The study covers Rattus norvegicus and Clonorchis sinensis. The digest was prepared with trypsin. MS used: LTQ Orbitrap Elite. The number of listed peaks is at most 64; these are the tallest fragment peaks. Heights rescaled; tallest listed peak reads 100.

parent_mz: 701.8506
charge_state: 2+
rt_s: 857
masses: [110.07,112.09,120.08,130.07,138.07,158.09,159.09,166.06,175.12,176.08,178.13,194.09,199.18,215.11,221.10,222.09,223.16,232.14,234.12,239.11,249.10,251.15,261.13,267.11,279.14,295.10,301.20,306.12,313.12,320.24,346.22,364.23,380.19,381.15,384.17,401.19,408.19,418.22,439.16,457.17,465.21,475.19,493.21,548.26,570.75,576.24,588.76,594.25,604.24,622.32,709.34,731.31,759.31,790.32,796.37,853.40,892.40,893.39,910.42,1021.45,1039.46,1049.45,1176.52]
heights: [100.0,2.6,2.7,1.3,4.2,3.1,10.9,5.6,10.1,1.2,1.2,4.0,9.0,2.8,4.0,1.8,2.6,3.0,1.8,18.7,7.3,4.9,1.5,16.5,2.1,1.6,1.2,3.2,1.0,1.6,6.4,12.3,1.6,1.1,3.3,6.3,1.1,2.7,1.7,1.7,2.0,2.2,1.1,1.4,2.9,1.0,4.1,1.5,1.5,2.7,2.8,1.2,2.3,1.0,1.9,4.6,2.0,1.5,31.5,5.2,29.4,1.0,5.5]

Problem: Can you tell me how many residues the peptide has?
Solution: Number of residues: 13.

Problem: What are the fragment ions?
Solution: 175.12 (y1 +R), 232.14 (y2 +G), 418.22 (y3 +W), 622.32 (y5 +GF), 709.34 (y6 +S), 796.37 (y7 +S), 853.40 (y8 +G), 910.42 (y9 +G), 1039.46 (y10 +E), 1176.52 (y11 +H), 588.76 (y11^2), 364.23 (b3 +LIH), 158.09 (y1-17), 215.11 (y2-17), 401.19 (y3-17), 548.26 (y4-17), 892.40 (y9-18), 893.39 (y9-17), 1021.45 (y10-18), 346.22 (b3-18), 199.18 (a2), 223.16 (int(IH-28)), 239.11 (int(HE-28)), 249.10 (int(HE-18)), 251.15 (int(IH)), 267.11 (int(HE)), 380.19 (int(IHE)), 381.15 (int(HEGG)), 110.07 (Imm-H), 112.09 (Imm-R-17), 120.08 (Imm-F), 159.09 (Imm-W)

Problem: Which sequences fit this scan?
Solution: LIHEGGSSGFWGR, 0.99

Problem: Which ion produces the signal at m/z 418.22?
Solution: The peak at m/z 418.22 belongs to y3, i.e. the last 3 residues (WGR), charge 1+.

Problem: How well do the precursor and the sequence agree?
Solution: Expected m/z 701.8468; deviation +5.5 ppm.